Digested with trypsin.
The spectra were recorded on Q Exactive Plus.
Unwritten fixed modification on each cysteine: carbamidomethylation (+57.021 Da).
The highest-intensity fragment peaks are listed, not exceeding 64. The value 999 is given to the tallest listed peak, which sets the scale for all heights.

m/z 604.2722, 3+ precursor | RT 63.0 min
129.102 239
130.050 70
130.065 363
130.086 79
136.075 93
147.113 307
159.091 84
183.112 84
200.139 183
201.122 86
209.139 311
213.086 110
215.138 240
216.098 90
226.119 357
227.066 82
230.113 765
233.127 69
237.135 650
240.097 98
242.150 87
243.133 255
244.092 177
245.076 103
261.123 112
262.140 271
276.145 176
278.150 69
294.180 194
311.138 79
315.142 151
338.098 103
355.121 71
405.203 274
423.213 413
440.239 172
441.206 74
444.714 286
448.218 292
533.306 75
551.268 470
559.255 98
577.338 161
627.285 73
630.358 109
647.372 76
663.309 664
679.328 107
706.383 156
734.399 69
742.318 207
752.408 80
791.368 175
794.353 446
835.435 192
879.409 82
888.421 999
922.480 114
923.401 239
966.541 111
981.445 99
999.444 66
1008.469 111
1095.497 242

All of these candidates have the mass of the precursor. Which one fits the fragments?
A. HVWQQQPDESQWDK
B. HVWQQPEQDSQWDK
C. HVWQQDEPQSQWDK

Option C: HVWQQDEPQSQWDK. Matched b and y ions by option: 9 for A, 9 for B and 13 for C.

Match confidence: 0.90
Fragment assignments: y1-H2O = 129.102 | y1-NH3 = 130.086 | y1 = 147.113 | imm(W) = 159.091 | a2 = 209.139 | y3-NH3 2+ = 216.098 | int(PQ) = 226.119 | int(DE-H2O) = 227.066 | b2 = 237.135 | int(QD) = 244.092 | int(DE) = 245.076 | y2 = 262.140 | b3-H2O = 405.203 | b3 = 423.213 | int(PQSQ) = 441.206 | y7 2+ = 444.714 | y3 = 448.218 | b4 = 551.268 | y4-NH3 = 559.255 | int(PQSQW) = 627.285 | y5 = 663.309 | b5 = 679.328 | int(PQSQWD) = 742.318 | y6 = 791.368 | b6 = 794.353 | y7 = 888.421 | b7 = 923.401 | y8-H2O = 999.444